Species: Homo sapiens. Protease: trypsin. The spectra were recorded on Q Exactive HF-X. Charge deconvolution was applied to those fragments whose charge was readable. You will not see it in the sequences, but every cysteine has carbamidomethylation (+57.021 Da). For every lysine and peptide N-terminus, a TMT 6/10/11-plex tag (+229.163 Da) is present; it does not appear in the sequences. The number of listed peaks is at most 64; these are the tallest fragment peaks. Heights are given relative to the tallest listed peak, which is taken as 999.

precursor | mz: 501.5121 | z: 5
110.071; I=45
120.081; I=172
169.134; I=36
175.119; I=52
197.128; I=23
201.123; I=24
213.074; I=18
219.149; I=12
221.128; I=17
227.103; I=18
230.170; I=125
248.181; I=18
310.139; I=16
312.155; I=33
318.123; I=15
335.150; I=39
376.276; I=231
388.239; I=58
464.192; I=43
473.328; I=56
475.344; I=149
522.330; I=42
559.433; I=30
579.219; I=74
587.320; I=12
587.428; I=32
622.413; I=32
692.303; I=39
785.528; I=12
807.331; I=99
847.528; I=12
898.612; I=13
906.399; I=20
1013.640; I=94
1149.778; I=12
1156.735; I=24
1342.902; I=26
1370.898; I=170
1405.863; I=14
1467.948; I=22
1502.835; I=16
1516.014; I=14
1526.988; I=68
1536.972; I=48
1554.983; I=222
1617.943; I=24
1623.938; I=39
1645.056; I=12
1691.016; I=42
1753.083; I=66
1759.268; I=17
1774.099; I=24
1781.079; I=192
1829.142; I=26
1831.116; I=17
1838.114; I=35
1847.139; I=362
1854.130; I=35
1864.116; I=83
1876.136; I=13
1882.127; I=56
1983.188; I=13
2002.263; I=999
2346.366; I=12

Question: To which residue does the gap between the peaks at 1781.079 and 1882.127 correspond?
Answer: gap=101.048; residue=threonine (T); residue mass=101.048

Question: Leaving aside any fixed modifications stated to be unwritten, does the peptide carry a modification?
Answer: None.

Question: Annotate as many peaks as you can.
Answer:
y1 +K 376.276
y2 +V 475.344
y3 +F 622.413
b1 +K 587.428
b3 +PT 785.528
b4 +L 898.612
b5 +D 1013.640
b6 +K 1370.898
b7 +P 1467.948
b8 +S 1554.983
b10 +PE 1781.079
b11 +T 1882.127
b8-H2O 1536.972
b11-H2O 1864.116
a1 559.433
a6 1342.902
a8 1526.988
a10 1753.083
a11 1854.130
imm F 120.081
intact tag 230.170

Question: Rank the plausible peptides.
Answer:
* KPTLDKPSPETFVK [99%]